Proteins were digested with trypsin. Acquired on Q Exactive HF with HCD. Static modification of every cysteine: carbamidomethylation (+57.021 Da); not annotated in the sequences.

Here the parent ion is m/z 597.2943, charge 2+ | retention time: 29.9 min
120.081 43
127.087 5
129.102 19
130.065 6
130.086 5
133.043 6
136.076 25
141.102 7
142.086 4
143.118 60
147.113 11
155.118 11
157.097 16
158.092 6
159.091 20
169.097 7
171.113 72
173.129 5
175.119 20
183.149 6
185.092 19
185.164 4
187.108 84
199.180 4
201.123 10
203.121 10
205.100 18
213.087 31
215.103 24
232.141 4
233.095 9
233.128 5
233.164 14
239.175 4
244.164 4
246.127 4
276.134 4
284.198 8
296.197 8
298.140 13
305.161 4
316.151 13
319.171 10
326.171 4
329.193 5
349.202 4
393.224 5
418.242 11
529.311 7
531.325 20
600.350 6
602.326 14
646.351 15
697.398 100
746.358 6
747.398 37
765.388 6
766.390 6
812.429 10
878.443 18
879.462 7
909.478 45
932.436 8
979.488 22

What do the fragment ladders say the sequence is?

With a charge of 2+, the precursor at m/z 597.2943 amounts to 1192.574 Da as a neutral molecule.

The y ladder begins at 19.018 (water plus a proton) and is read from the C-terminus:
y1 175.119: +156.101 = R
y2 232.141: +57.022 = G
y3 319.171: +87.030 = S
y4 418.242: +99.071 = V
y5 531.325: +113.083 = L/I
y6 646.351: +115.026 = D
y7 747.398: +101.047 = T
y8 878.443: +131.045 = M
y9 979.488: +101.045 = T
Taking the last y ion from MH+ leaves 214.09 = a gap that may be D + V (this step gives no order)

The b series is read from the N-terminus and starts from a proton (1.007):
b2 215.103: +214.096 = a gap that may be D + V (this step gives no order)
b3 316.151: +101.048 = T

Result: [gap 214.096]TMTDLVSGR, incomplete where a mass is shown. L is written for L/I.

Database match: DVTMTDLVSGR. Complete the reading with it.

Gap 214.096 -> DV (214.095)
Peptide mass: 1192.576 Da (calculated).

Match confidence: near certain, 99%
Fragment ions: 158.092 y1-NH3; 175.119 y1; 187.108 a2; 215.103 b2; 232.141 y2; 298.140 b3-H2O; 316.151 b3; 319.171 y3; 418.242 y4; 531.325 y5; 646.351 y6; 747.398 y7; 878.443 y8; 979.488 y9
Another precursor seems to contribute: AVLPDPASLGPR, 2+, precursor 596.84. Ions: 171.113 b2; 284.198 b3; 329.193 y3; 529.311 y5; 600.350 y6; 697.398 y7; 812.429 y8; 909.478 y9